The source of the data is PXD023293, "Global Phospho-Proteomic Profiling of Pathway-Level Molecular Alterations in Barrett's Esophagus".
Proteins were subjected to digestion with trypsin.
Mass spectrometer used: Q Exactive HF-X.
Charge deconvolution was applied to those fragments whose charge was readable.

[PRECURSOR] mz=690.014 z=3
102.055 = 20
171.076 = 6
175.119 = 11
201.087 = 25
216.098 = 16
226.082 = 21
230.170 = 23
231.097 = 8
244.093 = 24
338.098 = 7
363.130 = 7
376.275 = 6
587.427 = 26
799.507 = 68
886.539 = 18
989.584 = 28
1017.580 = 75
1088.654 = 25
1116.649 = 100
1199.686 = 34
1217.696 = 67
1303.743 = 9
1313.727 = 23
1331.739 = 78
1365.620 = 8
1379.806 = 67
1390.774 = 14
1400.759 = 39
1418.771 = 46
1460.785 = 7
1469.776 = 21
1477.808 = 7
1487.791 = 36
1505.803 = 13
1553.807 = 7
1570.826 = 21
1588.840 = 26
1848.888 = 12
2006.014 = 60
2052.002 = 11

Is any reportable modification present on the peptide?
Yes, the peptide is modified: a TMT 6/10/11-plex tag on the N-terminus and a TMT 6/10/11-plex tag on K1.

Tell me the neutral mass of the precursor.
Evaluating 3 × (m/z − 1.00728) gives 2067.020 Da.

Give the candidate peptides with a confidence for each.
(tmt)-K(tmt)PDSMVTNSSTENEA
Match confidence: 0.99

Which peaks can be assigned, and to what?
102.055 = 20 [immonium E]
171.076 = 6 [?]
175.119 = 11 [?]
201.087 = 25 [y2-H2O+]
216.098 = 16 [TN internal]
226.082 = 21 [EN-H2O internal]
230.170 = 23 [whole tag]
231.097 = 8 [TE internal]
244.093 = 24 [EN internal]
338.098 = 7 [?]
363.130 = 7 [?]
376.275 = 6 [?]
587.427 = 26 [b1+]
799.507 = 68 [b3+]
886.539 = 18 [b4+]
989.584 = 28 [a5+]
1017.580 = 75 [b5+]
1088.654 = 25 [a6+]
1116.649 = 100 [b6+]
1199.686 = 34 [b7-H2O+]
1217.696 = 67 [b7+]
1303.743 = 9 [a8+]
1313.727 = 23 [b8-H2O+]
1331.739 = 78 [b8+]
1365.620 = 8 [?]
1379.806 = 67 [?]
1390.774 = 14 [a9+]
1400.759 = 39 [b9-H2O+]
1418.771 = 46 [b9+]
1460.785 = 7 [?]
1469.776 = 21 [?]
1477.808 = 7 [a10+]
1487.791 = 36 [b10-H2O+]
1505.803 = 13 [b10+]
1553.807 = 7 [?]
1570.826 = 21 [?]
1588.840 = 26 [b11-H2O+]
1848.888 = 12 [?]
2006.014 = 60 [?]
2052.002 = 11 [?]

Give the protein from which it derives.
Cytoplasmic dynein 1 light intermediate chain 2 (DYNC1LI2, O43237), residues 478 to 492.

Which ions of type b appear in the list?
b1, b3, b4, b5, b6, b7, b8, b9 and b10.

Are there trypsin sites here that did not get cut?
No missed cleavages.

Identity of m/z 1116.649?
The m/z 1116.649 peak is b6+, meaning the first 6 residues (KPDSMV), charge 1+.